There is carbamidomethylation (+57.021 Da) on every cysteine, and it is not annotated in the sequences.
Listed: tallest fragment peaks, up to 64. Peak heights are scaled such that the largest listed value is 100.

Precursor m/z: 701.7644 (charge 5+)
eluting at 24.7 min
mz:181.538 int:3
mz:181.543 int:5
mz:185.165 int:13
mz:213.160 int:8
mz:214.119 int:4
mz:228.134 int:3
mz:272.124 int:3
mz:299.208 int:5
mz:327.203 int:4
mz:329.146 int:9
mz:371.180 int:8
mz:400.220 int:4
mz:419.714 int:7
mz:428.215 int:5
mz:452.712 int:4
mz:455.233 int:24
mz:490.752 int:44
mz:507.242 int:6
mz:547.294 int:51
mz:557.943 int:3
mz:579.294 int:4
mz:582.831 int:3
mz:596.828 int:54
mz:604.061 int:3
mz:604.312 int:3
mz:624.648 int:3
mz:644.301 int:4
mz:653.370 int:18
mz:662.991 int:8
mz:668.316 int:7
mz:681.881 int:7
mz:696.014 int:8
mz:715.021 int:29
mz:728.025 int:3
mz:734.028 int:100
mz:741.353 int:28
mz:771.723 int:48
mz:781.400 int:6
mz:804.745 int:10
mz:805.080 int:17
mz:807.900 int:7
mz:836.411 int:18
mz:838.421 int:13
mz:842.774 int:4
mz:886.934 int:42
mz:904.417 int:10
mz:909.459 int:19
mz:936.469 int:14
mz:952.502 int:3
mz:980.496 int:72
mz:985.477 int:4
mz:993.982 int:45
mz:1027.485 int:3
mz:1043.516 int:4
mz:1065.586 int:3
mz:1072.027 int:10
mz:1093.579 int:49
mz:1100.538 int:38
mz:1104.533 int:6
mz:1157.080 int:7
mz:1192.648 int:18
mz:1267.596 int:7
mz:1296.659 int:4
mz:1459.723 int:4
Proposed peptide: RYQGYIGAALVLGGVDVTGPHLYSIYPHGSTDK
Estimated confidence: near certain
Monoisotopic mass: 3503.7838 Da | Mass error: +0.5 ppm | Share of listed intensity explained: 95% | Backbone bonds with an ion: 21 of 32 | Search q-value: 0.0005 | Order not shown by the fragments: R1-Y5, P20-L22, S24-I25, G29-K33
Assignments: 507.242 [y5]; 644.301 [y6]; 741.353 [y7]; 371.180 [y7^2]; 904.417 [y8]; 452.712 [y8^2]; 1104.533 [y10]; 1267.596 [y11]; 807.900 [y14^2]; 836.411 [y15^2]; 557.943 [y15^3]; 886.934 [y16^2]; 936.469 [y17^2]; 624.648 [y17^3]; 993.982 [y18^2]; 662.991 [y18^3]; 1043.516 [y19^2]; 696.014 [y19^3]; 1072.027 [y20^2]; 715.021 [y20^3]; 1100.538 [y21^2]; 734.028 [y21^3]; 1157.080 [y22^2]; 771.723 [y22^3]; 804.745 [y23^3]; 668.316 [b5]; 781.400 [b6]; 838.421 [b7]; 419.714 [b7^2]; 909.459 [b8]; 455.233 [b8^2]; 980.496 [b9]; 490.752 [b9^2]; 1093.579 [b10]; 547.294 [b10^2]; 1192.648 [b11]; 596.828 [b11^2]; 653.370 [b12^2]; 681.881 [b13^2]; 985.477 [y18-17^2]; 952.502 [a9]; 1065.586 [a10]; 185.165 [internal LV-28]; 213.160 [internal LV]; 214.119 [internal GGV]; 228.134 [internal LGG]; 272.124 [internal GVD]; 327.203 [internal VLGG]; 329.146 [internal GGVD]; 805.080 [y23^3 M+1]

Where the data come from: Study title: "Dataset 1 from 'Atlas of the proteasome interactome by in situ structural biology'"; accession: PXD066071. The sample was obtained from Homo sapiens. Experimental condition: treatment: in situ SDA crosslinking with UV; fraction: SEC fraction 5. The protease used was trypsin. These spectra were measured on Orbitrap Eclipse.